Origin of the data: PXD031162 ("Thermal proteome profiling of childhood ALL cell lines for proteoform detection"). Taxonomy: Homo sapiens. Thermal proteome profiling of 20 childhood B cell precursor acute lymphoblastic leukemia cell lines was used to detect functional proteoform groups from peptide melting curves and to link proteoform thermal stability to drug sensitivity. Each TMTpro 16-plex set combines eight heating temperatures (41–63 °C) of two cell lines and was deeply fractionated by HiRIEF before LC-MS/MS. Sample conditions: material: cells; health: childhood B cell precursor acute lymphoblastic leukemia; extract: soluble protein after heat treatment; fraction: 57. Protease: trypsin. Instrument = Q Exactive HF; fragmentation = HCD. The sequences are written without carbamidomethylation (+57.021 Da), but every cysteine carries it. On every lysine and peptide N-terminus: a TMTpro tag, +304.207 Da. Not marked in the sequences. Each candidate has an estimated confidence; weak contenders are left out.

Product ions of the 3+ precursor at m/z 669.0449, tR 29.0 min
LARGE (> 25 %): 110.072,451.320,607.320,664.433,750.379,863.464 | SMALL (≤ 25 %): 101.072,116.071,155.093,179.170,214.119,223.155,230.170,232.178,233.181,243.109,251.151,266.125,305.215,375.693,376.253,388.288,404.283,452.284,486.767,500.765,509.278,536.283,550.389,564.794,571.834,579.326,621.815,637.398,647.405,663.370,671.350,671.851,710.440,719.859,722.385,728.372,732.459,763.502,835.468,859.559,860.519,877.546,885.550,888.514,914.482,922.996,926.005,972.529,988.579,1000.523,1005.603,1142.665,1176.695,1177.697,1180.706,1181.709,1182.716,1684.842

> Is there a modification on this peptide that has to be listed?
Yes - methylation on E4.

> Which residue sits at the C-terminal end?
Lysine, i.e. K.

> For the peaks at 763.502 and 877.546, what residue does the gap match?
Delta = 114.044; match: asparagine (N) (residue mass 114.043).

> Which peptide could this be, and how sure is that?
{"ACAE[Methyl]LHQNVNVK": 0.90}

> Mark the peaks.
101.07 [imm Q]; 110.07 [imm H]; 214.12 [NV internal]; 223.16 [LH-CO internal]; 243.11 [QN internal]; 251.15 [LH internal]; 266.13 [HQ internal]; 305.22 [whole tag]; 376.25 [b1]; 451.32 [y1]; 500.77 [b6++]; 536.28 [b2]; 550.39 [y2]; 564.79 [b7++]; 571.83 [y7++]; 579.33 [a3]; 607.32 [b3]; 621.82 [b8++]; 647.41 [y3-NH3]; 663.37 [precursor-NH3+++]; 664.43 [y3]; 671.35 [b9++]; 671.85 [b9++ iso1]; 719.86 [b10-NH3++]; 722.39 [a4]; 728.37 [b10++]; 750.38 [b4]; 763.50 [y4]; 835.47 [a5]; 860.52 [y5-NH3]; 863.46 [b5]; 877.55 [y5]; 972.53 [a6]; 988.58 [y6-NH3]; 1000.52 [b6]; 1005.60 [y6]; 1142.67 [y7]

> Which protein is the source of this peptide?
Vacuolar protein sorting-associated protein 35 (VPS35, Q96QK1), residues 285 to 296.